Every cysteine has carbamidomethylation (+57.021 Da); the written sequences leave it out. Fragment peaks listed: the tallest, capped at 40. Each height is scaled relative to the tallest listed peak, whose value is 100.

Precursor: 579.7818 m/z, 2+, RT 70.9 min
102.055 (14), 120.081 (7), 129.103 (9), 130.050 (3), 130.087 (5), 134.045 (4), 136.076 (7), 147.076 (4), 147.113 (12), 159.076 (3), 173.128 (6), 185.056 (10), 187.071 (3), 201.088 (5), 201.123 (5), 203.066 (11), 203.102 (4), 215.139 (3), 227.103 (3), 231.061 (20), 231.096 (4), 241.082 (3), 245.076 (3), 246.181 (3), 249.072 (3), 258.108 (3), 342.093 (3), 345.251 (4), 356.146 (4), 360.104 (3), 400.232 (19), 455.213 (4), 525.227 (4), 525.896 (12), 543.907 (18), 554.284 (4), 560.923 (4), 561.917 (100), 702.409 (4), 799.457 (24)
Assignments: 147.113 y1, 246.181 y2, 345.251 y3, 702.409 y6, 799.457 y7, 400.232 y7^2, 231.061 b2, 360.104 b3, 129.103 y1-H2O, 130.087 y1-NH3, 342.093 b3-H2O, 203.066 a2, 356.146 internal EPE, 455.213 internal PEEV, 554.284 internal PEEVV, 102.055 E immonium
Suggested sequence: DDEPEEVVVK (confidence 0.99)
Modifications: none
Calculated monoisotopic mass: 1157.5452 Da
Mass error: +3.3 ppm
Intensity explained: 40%
Protein: DNA excision repair protein ERCC-6-like (ERCC6L, Q2NKX8)
Organism: Homo sapiens
Precursor neutral mass: 1157.549 Da

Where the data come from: The biological source of the sample is Homo sapiens. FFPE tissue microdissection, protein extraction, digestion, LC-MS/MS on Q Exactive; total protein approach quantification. Experimental condition: material: colorectal tissue, microdissected cells (FFPE); clinical group: adenoma. Digestion of the proteins employed trypsin. Spectra were acquired by HCD fragmentation.